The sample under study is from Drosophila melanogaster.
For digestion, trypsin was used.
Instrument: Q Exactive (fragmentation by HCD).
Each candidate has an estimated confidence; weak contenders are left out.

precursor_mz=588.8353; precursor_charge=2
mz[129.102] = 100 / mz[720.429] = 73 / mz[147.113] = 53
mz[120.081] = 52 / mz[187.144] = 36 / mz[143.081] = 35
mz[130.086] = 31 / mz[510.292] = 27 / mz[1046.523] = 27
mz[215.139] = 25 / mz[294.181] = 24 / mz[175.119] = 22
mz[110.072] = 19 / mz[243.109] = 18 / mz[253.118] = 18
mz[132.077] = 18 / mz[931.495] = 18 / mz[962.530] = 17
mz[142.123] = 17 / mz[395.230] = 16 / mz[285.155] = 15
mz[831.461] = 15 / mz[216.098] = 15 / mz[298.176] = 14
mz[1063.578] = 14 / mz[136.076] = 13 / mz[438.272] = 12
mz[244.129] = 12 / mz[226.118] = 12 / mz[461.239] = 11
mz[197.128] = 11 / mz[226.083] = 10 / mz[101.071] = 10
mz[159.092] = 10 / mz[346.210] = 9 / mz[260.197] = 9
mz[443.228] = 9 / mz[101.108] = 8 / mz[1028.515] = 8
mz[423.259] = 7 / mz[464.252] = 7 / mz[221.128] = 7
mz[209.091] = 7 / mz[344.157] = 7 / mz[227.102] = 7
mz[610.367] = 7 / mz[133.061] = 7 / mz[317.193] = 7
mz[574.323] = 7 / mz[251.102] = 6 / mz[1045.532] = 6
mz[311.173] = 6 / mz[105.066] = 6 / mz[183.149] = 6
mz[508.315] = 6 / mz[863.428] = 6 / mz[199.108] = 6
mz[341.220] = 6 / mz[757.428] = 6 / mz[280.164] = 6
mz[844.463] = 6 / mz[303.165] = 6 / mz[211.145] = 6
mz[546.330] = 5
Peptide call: ITNQPISYLK
Confidence: confident
Formula: C54H89N13O16 | Monoisotopic mass: 1175.6550 Da | Mass error: +0.9 ppm | Share of listed intensity explained: 49% | From protein: General transcription factor IIF subunit 2 (TfIIFbeta, P41900) | Position in protein: 222-231 | Order not fixed by the main ion series: N3-Q4, P5-I6
Annotation: y1-H2O at 129.102 | y6 at 720.429 | y1 at 147.113 | a2 at 187.144 | y1-NH3 at 130.086 | y4 at 510.292 | b2 at 215.139 | y8 at 962.530 | y7-NH3 at 831.461 | internal PIS at 298.176 | y9 at 1063.578 | imm Y at 136.076 | internal PISY at 461.239 | b2-H2O at 197.128 | imm Q at 101.071 | y2 at 260.197 | imm K at 101.108 | y3 at 423.259 | internal TNQ at 344.157 | internal PISYL at 574.323 | b3-H2O at 311.173 | internal PIS-H2O at 280.164